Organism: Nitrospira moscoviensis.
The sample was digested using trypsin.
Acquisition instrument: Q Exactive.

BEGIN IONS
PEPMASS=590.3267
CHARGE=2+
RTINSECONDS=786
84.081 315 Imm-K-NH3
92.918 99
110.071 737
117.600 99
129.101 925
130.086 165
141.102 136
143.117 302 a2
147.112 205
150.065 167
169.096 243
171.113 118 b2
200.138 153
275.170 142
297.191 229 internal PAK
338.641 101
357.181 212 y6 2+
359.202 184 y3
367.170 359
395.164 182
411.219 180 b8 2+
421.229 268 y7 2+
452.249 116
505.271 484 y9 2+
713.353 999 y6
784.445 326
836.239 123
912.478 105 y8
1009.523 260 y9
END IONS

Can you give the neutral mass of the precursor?
The m/z less the proton mass (1.00728), all multiplied by 2, is 1178.639 Da.

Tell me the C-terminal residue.
Arginine, i.e. R.

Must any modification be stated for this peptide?
None to report.

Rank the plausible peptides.
AVPAKPQEPSR 0.98

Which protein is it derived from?
Uncharacterized protein (NITMOv2_1058, A0A0K2G9F8), residues 175 to 185.

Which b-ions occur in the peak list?
b2 and b8.

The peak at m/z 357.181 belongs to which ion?
m/z 357.181 is labelled y6 2+, which refers to the last 6 residues (PQEPSR), charge 2+.

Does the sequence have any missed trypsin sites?
None were missed.